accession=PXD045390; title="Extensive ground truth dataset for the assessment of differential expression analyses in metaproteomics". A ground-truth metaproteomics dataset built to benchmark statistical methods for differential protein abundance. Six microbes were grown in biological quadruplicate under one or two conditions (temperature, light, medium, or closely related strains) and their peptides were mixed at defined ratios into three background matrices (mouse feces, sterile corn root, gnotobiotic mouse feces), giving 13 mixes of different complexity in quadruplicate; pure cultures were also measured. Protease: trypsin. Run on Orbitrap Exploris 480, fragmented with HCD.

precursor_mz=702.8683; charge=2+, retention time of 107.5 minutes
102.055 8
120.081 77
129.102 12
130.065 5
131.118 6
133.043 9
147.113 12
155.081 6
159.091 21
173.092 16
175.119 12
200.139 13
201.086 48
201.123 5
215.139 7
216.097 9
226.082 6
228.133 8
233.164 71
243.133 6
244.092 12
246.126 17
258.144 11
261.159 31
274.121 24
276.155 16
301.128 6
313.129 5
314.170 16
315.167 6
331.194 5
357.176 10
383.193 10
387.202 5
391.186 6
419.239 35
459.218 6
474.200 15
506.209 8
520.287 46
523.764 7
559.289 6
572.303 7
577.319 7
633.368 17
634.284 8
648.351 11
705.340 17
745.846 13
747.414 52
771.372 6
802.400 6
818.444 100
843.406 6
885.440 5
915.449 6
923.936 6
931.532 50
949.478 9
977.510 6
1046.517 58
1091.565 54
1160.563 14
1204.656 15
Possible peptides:
  AEIC(+57.02)LANITPFR, confident, 99%
Modified residues: carbamidomethylation on C4; Calculated monoisotopic mass: 1403.7231 Da; Matched intensity: 58%; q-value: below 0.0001
Identified fragments:
102.055 8 immonium E
120.081 77 immonium F
129.102 12 ?
130.065 5 ?
131.118 6 ?
133.043 9 immonium C(cam)
147.113 12 ?
155.081 6 ?
159.091 21 ?
173.092 16 a2+
175.119 12 y1+
200.139 13 internal NI-CO
201.086 48 b2+
201.123 5 ?
215.139 7 internal IT
216.097 9 ?
226.082 6 ?
228.133 8 internal NI
233.164 71 ?
243.133 6 internal EI
244.092 12 ?
246.126 17 internal IC(+57.02)-CO
258.144 11 ?
261.159 31 ?
274.121 24 internal IC(+57.02)
276.155 16 ?
301.128 6 ?
313.129 5 ?
314.170 16 b3+
315.167 6 ?
331.194 5 ?
357.176 10 ?
383.193 10 ?
387.202 5 internal IC(+57.02)L
391.186 6 ?
419.239 35 y3+
459.218 6 ?
474.200 15 b4+
506.209 8 ?
520.287 46 y4+
523.764 7 ?
559.289 6 ?
572.303 7 ?
577.319 7 ?
633.368 17 y5+
634.284 8 ?
648.351 11 ?
705.340 17 ?
745.846 13 ?
747.414 52 y6+
771.372 6 ?
802.400 6 ?
818.444 100 y7+
843.406 6 ?
885.440 5 b8+
915.449 6 ?
923.936 6 ?
931.532 50 y8+
949.478 9 ?
977.510 6 ?
1046.517 58 ?
1091.565 54 y9+
1160.563 14 ?
1204.656 15 y10+
Further peaks fit a co-eluting peptide: FLENLGSWNPMLAKDDEK, charge 3, m/z 703.01; its peaks: 147.113 y1+; 261.159 b2+; 276.155 y2+; 506.209 y4+; 705.340 y6+; 1046.517 y9+; 1160.563 y10+